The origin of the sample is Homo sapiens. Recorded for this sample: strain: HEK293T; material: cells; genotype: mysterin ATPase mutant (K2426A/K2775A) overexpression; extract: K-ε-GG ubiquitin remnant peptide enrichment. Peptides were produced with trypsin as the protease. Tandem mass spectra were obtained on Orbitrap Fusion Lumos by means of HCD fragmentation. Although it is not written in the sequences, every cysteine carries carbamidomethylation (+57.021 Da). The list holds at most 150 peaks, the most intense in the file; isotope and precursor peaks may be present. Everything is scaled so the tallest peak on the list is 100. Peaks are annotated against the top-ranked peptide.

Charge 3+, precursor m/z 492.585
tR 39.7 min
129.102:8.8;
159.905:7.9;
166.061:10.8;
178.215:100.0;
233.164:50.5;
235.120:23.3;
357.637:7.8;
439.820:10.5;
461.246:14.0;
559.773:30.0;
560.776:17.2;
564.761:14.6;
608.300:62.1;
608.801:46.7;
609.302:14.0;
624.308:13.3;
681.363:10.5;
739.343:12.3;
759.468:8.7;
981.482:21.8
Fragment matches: y4 (461.246); y5 +Y (624.308); y6 +D (739.343); y7 +K(gg) (981.482); y8(2+) +H (559.773); y9(2+) +P (608.300); a2 (233.164); internal-PH (235.120); y9(2+) M+1 (608.801); y9(2+) M+2 (609.302)
Best match: FIPHK(gg)DYTANR (confident)
Chemical formula: C66H98N20O19
Theoretical neutral mass: 1474.7317 Da
Bonds covered: 6 of 10
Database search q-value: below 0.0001
Measured neutral mass: 1474.733 Da
Residues the ladder does not order: F1-I2, T8-R11